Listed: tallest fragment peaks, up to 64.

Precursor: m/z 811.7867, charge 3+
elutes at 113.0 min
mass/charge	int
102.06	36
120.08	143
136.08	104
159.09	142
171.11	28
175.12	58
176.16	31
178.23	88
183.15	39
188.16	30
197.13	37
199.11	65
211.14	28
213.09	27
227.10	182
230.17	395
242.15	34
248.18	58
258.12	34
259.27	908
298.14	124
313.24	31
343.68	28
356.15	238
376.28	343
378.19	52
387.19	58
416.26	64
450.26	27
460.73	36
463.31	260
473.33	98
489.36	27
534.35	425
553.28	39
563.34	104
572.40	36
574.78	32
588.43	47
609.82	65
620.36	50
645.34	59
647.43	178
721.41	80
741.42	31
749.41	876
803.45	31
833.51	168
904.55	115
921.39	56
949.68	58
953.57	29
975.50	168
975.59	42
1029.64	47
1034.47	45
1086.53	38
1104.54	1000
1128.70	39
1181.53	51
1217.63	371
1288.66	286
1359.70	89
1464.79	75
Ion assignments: immonium E = 102.06; immonium Y = 136.08; immonium W = 159.09; internal IG = 171.11; internal EP-CO = 199.11; internal EP = 227.10; intact tag = 230.17; internal AAV = 242.15; internal AW = 258.12; internal EPE = 356.15; y1 = 376.28; b2 = 450.26; y2 = 463.31; y3 = 534.35; b3 = 563.34; b4 = 620.36; y4 = 647.43; a5 = 721.41; b5 = 749.41; y5 = 833.51; y6 = 904.55; b7 = 975.50; y7 = 975.59; b8-H2O = 1086.53; b8 = 1104.54; b9 = 1217.63; b10 = 1288.66; b11 = 1359.70
ID: [+229.1629]-GYIGEPEEIAAVAAWLASK[+229.1629]
Probability correct: 0.99
Not ruled out: none close
Modifications: a TMT 6/10/11-plex tag on the N-terminus and a TMT 6/10/11-plex tag on K19 | Theoretical neutral mass: 2432.3357 Da | Error: +1.1 ppm | Bonds covered: 16 of 18 | Taxon: Bacillus subtilis | Observed mass: 2432.338 Da | Order not shown by the fragments: G1-Y2, P6-E7

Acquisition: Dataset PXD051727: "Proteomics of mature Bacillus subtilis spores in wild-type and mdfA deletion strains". Species sampled: Bacillus subtilis PY79. Experimental condition: strain: PY79; material: mature spores; extract: high pH reversed-phase peptide fraction; fraction: 6. Digestion was done with trypsin. Which instrument? Orbitrap Fusion.